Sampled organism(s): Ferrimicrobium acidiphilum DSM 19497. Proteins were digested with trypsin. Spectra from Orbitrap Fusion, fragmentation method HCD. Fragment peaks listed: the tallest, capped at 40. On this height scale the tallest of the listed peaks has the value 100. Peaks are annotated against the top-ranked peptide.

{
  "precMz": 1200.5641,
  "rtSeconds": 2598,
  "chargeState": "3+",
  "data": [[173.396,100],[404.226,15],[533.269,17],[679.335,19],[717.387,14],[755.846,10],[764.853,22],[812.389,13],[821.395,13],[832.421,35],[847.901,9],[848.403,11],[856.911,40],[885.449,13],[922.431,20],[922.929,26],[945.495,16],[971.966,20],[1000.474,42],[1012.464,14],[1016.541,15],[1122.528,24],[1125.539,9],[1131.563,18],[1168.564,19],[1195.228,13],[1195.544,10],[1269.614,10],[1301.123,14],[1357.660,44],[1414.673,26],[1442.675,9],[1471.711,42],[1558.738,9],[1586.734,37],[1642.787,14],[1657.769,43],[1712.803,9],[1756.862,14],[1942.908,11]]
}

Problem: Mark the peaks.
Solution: y4+ 404.226, y5+ +E 533.269, y7+ +AL 717.387, y8+ +D 832.421, y9+ +I 945.495, y10+ +A 1016.541, y11+ +D 1131.563, y13+ +PE 1357.660, y13++ 679.335, y14+ +G 1414.673, y15+ +G 1471.711, y16+ +D 1586.734, y17+ +A 1657.769, y18+ +V 1756.862, b8+ 885.449, b9+ +D 1000.474, b11+ +PA 1168.564, b12+ +T 1269.614, b15++ +GDS 764.853, b16++ +I 821.395, b17+ +A 1712.803, b17++ 856.911, b18++ +M 922.431, b19+ +V 1942.908, b19++ 971.966, b15-H2O++ 755.846, b16-H2O++ 812.389, b17-H2O++ 847.901, b17-NH3++ 848.403, b18++ M+1 922.929

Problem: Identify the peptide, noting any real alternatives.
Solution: SGNELRVEDPATGDSIAMVADGGPEDAIDALEAASR, 0.99

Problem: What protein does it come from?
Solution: Succinate-semialdehyde dehydrogenase [NADP(+)] GabD (gabD2, A0A0D8FTL2), residues 29 to 64.

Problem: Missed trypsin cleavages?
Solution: Missed sites: 1, after R6.

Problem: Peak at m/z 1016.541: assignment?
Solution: m/z 1016.541 corresponds to y10+, i.e. the last 10 residues (AIDALEAASR), charge 1+.

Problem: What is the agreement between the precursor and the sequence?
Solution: Calculated m/z 1200.5637 implies an error of +0.3 ppm.